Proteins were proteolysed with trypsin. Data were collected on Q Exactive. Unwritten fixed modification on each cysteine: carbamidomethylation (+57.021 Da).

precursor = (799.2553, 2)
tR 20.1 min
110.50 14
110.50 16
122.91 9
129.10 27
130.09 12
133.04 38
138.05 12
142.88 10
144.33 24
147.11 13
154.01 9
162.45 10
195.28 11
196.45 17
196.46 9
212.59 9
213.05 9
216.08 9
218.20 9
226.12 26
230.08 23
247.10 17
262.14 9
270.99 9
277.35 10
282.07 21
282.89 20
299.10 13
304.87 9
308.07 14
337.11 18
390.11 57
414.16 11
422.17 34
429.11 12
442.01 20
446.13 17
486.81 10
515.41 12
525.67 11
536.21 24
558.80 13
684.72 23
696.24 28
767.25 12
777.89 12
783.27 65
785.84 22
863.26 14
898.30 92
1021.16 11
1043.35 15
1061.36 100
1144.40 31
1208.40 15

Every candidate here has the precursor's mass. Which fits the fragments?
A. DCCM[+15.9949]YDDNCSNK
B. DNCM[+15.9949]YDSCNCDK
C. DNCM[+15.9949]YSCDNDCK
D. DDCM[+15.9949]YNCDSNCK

It's B: DNCM[+15.9949]YDSCNCDK. The matched b and y ions number 1 for A, 12 for B, 9 for C and 2 for D.

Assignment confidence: 99%
Annotated peaks:
y1: 147.11
y2: 262.14
y3: 422.17
y4: 536.21
y5: 696.24
y6: 783.27
y7: 898.30
y8: 1061.36
y9: 1208.40
y10 2+: 684.72
b2: 230.08
b3: 390.11
y1-H2O: 129.10
y1-NH3: 130.09
y8-H2O: 1043.35
y9-CH4SO: 1144.40
b2-NH3: 213.05
parent-CH4SO 2+: 767.25
int. CM[+15.9949]: 308.07
imm. C(cam): 133.04